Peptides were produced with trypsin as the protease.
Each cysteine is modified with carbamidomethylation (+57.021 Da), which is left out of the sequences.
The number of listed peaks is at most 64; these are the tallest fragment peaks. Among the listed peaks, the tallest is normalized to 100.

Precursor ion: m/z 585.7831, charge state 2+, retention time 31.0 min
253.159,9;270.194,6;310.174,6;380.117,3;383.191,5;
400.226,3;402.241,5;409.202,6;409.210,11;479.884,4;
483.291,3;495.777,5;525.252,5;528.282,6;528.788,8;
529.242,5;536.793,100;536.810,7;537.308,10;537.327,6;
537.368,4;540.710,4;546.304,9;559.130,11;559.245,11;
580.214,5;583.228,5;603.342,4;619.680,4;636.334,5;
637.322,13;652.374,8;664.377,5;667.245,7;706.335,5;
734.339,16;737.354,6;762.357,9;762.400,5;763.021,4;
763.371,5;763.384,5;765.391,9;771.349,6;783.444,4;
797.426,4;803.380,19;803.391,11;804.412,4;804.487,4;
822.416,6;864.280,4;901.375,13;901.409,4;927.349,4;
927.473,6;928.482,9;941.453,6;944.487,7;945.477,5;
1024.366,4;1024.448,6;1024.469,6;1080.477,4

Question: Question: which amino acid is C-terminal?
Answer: Lysine, K.

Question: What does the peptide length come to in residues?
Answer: 9 residues in total.

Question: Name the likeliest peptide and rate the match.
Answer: LRPS(ph)LDFDK
ID confidence: confident
Runners-up: none found

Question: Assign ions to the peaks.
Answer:
m/z 270.194: b2
m/z 409.210: y3
m/z 529.242: y8^2
m/z 536.793: precursor-H3PO4^2
m/z 637.322: y5
m/z 664.377: b6-H3PO4
m/z 762.357: b6
m/z 803.391: y7-H3PO4
m/z 901.375: y7
m/z 1024.448: b8

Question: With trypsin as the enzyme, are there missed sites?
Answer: None present.

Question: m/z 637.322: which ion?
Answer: It is y5 at m/z 637.322: the last 5 residues (LDFDK), charge 1+.

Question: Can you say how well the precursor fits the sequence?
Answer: From the calculated m/z, 585.7814, an error of +3.0 ppm follows.

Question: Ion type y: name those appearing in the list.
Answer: y3, y5, y7 and y8.